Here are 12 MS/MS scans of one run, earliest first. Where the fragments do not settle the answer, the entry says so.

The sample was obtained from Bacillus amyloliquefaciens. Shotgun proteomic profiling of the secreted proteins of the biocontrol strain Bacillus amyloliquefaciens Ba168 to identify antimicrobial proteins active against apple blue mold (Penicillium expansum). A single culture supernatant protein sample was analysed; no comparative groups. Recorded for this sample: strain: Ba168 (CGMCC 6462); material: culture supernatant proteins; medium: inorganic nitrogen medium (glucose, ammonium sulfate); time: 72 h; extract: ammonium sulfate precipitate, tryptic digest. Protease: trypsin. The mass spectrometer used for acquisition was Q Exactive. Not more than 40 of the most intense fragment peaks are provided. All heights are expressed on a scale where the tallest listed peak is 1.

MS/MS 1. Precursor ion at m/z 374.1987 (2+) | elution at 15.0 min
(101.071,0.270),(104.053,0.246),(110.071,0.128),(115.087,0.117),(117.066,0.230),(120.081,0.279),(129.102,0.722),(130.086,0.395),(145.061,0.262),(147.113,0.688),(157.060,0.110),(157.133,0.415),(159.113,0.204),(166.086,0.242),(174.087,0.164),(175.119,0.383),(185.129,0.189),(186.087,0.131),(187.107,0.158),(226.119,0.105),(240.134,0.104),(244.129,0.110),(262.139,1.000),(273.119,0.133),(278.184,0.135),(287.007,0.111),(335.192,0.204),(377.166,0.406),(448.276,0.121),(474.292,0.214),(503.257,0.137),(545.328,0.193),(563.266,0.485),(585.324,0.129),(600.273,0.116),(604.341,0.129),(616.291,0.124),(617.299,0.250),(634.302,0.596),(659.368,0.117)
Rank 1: IASVDDK, 0.90
Elemental formula: C31H54N8O13
Calculated monoisotopic mass: 746.3810 Da
Error: +2.4 ppm
Share of listed intensity explained: 54%
Protein: Glutamyl-tRNA(Gln) amidotransferase subunit A (gatA, A0AAP4DJT6)
Organism: Bacillus amyloliquefaciens
Precursor neutral mass: 746.383 Da
Annotated peaks: 129.102 y1-H2O; 130.086 y1-NH3; 147.113 y1; 157.133 a2; 159.113 internal SV-CO; 185.129 b2; 187.107 internal SV; 244.129 y2-H2O; 262.139 y2; 377.166 y3; 563.266 y5; 616.291 y6-H2O; 634.302 y6

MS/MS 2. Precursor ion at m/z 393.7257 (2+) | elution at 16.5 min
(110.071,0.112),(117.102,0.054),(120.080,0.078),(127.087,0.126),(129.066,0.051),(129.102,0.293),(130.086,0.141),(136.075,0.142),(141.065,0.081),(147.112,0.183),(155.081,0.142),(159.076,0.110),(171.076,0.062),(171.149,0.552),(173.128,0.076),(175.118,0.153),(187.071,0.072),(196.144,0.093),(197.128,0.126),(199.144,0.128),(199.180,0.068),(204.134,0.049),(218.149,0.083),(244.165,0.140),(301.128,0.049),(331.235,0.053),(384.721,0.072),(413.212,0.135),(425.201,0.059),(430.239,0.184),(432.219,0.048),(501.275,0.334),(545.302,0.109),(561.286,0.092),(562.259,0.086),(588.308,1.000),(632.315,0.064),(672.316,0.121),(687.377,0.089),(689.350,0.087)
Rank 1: VVSAPSAR, 0.90
Elemental formula: C33H59N11O11
Calculated monoisotopic mass: 785.4396 Da
Error: -3.4 ppm
Share of listed intensity explained: 50%
Precursor neutral mass: 785.437 Da
Annotated peaks: 141.065 internal SA-H2O; 159.076 internal SA; 171.149 a2; 175.118 y1; 199.144 b2; 384.721 parent-H2O^2+; 413.212 y4-NH3; 430.239 y4; 501.275 y5; 588.308 y6; 687.377 y7

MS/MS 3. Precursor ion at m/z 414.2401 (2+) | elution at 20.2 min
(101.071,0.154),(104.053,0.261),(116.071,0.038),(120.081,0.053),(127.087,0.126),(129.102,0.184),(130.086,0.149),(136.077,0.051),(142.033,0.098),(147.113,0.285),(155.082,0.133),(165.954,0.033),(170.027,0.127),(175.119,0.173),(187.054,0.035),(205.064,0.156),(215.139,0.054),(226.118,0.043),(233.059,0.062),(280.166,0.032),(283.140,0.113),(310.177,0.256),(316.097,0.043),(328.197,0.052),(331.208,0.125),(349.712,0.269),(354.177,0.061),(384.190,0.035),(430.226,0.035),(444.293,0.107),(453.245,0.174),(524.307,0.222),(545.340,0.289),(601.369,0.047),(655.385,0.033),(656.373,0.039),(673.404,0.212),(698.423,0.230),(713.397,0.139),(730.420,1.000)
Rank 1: none found
Precursor neutral mass: 826.466 Da

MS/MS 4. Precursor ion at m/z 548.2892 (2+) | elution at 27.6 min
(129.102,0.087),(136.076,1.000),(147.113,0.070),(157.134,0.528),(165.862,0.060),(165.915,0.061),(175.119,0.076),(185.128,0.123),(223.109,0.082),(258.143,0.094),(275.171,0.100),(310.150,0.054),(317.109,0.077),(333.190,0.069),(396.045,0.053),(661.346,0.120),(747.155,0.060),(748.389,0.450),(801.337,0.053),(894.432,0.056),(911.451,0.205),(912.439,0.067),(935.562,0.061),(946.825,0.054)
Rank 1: ALYSGETVQK, 0.85
Elemental formula: C48H78N12O17
Calculated monoisotopic mass: 1094.5608 Da
Error: +2.8 ppm
Share of listed intensity explained: 77%
Precursor neutral mass: 1094.564 Da
Annotated peaks: 129.102 y1-H2O; 136.076 imm. Y; 147.113 y1; 157.134 a2; 185.128 b2; 258.143 y2-NH3; 275.171 y2; 661.346 y6; 748.389 y7; 894.432 y8-NH3; 911.451 y8

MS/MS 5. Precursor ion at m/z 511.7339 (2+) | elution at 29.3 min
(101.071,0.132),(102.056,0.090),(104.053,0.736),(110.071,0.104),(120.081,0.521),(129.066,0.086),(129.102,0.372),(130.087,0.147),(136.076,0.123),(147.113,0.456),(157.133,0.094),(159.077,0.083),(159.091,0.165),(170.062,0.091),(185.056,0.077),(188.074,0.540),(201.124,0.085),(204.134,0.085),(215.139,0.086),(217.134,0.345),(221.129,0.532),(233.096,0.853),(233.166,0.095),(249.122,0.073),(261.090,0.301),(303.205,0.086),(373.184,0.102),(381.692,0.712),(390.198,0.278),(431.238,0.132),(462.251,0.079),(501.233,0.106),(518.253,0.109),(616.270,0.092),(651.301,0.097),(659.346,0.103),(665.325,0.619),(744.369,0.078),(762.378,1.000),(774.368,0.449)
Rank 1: MEPFQNEK, 0.90
Elemental formula: C44H67N11O15S
Calculated monoisotopic mass: 1021.4539 Da
Error: -0.6 ppm
Share of listed intensity explained: 65%
Precursor neutral mass: 1021.453 Da
Annotated peaks: 101.071 imm. Q; 102.056 imm. E; 104.053 imm. M; 120.081 imm. F; 129.102 y1-H2O; 130.087 y1-NH3; 147.113 y1; 233.096 a2; 261.090 b2; 373.184 y6-NH3^2+; 381.692 y6^2+; 390.198 y3; 501.233 y4-NH3; 518.253 y4; 616.270 internal PFQNE; 665.325 y5; 744.369 y6-H2O; 762.378 y6

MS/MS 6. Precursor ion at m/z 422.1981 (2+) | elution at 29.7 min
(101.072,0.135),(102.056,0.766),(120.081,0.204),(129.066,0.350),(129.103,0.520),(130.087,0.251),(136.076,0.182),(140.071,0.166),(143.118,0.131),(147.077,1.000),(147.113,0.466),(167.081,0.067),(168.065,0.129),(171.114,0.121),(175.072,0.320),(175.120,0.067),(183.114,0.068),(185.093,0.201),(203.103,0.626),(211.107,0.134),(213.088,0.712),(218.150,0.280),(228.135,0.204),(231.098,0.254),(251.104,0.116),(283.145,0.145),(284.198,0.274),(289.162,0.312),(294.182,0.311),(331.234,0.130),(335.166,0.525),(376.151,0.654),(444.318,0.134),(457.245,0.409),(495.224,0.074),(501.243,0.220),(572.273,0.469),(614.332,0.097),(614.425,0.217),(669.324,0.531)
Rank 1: SSPDYFK, 0.90
Elemental formula: C39H54N8O13
Calculated monoisotopic mass: 842.3810 Da
Error: +0.7 ppm
Share of listed intensity explained: 49%
Precursor neutral mass: 842.382 Da
Annotated peaks: 120.081 imm. F; 129.103 y1-H2O; 130.087 y1-NH3; 136.076 imm. Y; 147.077 a2; 147.113 y1; 175.072 b2; 294.182 y2; 335.166 y5^2+; 376.151 internal PDY; 457.245 y3; 572.273 y4; 669.324 y5

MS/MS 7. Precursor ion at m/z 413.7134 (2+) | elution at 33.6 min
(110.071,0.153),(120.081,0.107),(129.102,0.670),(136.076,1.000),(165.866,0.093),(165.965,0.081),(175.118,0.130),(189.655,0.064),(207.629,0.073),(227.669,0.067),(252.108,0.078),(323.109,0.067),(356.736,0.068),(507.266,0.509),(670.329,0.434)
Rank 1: GVYGFQR, 0.75
Precursor neutral mass: 825.412 Da
Annotated peaks: 120.081 imm. F; 129.102 a2; 136.076 imm. Y; 175.118 y1; 507.266 y4; 670.329 y5

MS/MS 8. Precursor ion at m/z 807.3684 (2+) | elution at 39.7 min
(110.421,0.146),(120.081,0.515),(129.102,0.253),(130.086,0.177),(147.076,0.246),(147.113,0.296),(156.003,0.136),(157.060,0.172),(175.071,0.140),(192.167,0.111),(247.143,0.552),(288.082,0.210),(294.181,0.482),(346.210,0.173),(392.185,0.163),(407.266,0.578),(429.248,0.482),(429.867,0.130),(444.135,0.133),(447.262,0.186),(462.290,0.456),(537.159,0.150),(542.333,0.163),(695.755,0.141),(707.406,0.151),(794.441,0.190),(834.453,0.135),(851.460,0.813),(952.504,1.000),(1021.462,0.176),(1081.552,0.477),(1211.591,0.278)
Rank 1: no reliable match
Precursor neutral mass: 1612.722 Da

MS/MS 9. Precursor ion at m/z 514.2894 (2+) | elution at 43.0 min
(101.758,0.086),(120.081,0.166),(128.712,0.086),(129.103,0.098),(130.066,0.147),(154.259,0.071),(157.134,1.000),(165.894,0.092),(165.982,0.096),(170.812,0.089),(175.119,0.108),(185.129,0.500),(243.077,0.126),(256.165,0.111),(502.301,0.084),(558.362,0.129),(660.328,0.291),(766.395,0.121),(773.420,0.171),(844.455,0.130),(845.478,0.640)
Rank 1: none found
Precursor neutral mass: 1026.564 Da

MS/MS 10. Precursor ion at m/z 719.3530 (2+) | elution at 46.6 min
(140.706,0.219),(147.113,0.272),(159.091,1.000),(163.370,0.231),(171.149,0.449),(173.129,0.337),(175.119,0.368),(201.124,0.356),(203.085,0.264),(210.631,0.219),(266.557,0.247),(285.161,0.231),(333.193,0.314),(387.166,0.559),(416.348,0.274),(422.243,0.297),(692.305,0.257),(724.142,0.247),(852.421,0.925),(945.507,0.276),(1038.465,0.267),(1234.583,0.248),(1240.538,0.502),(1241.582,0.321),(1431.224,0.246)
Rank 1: unidentified
Precursor neutral mass: 1436.691 Da

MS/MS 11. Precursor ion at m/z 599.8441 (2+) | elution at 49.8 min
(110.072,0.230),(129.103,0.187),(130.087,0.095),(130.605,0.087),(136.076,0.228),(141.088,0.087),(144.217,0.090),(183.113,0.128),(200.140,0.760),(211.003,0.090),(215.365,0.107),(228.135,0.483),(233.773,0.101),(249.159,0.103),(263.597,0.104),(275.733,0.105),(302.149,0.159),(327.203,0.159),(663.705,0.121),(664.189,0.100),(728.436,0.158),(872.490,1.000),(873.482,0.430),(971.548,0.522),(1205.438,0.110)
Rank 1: NLVSGPEIITR, 0.70
Precursor neutral mass: 1197.674 Da
Annotated peaks: 200.140 a2; 228.135 b2; 327.203 b3; 728.436 y6; 872.490 y8; 971.548 y9

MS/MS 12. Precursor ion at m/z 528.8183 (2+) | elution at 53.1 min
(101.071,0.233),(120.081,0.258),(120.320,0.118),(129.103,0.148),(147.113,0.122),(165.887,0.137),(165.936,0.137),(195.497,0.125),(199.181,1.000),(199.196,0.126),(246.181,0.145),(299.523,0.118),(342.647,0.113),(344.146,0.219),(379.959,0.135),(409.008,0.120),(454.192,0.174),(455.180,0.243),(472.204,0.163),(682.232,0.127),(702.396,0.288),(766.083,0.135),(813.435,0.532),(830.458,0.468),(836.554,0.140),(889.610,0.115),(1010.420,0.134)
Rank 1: LLQDIDLVK, 0.85
Elemental formula: C48H85N11O15
Calculated monoisotopic mass: 1055.6227 Da
Error: -0.6 ppm
Share of listed intensity explained: 57%
Protein: DNA-directed RNA polymerase subunit beta' (rpoC, A0AAP3YIJ0)
Organism: Bacillus amyloliquefaciens
Precursor neutral mass: 1055.622 Da
Annotated peaks: 101.071 imm. Q; 129.103 y1-H2O; 147.113 y1; 199.181 a2; 246.181 y2; 344.146 internal DID; 472.204 internal QDID; 702.396 y6; 813.435 y7-NH3; 830.458 y7